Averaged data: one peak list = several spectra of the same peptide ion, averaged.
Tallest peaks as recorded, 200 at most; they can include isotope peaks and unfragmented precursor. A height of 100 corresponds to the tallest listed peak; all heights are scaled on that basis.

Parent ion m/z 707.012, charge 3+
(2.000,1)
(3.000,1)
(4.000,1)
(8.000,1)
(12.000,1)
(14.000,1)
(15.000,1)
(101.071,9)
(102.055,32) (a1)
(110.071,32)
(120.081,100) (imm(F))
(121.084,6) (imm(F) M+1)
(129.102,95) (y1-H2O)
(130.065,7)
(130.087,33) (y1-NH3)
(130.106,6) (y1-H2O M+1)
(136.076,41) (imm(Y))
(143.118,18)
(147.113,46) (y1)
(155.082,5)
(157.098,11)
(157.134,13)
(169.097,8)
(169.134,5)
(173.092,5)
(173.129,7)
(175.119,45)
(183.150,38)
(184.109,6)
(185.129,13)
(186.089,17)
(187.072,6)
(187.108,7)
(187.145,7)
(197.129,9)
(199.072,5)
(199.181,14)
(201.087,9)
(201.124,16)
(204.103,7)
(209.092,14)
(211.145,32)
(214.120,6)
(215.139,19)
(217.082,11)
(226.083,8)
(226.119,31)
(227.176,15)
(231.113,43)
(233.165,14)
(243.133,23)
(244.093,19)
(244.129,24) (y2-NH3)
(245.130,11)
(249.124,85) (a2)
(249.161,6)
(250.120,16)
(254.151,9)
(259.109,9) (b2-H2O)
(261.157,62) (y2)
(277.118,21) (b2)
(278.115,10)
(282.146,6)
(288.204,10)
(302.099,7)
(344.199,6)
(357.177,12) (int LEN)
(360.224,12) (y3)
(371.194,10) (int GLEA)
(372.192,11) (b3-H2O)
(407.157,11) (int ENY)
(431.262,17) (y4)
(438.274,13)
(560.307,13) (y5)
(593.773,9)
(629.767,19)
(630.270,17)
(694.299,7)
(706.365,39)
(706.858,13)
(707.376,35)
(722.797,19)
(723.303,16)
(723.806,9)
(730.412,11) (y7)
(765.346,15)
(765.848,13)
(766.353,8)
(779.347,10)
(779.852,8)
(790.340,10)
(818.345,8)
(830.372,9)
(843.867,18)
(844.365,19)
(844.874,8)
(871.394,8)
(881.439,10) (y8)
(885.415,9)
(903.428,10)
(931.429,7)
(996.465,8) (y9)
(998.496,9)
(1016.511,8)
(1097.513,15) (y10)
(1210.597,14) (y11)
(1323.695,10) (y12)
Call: EFLENYLLTDEGLEAVNK + a sodium ion in place of a proton (+21.982 Da) (site open), very strong, 99%
Protein match: Maltose/maltodextrin-binding periplasmic protein (malE, P0AEX9); Species: Escherichia coli

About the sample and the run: The material is from Escherichia coli. Frag. method: HCD.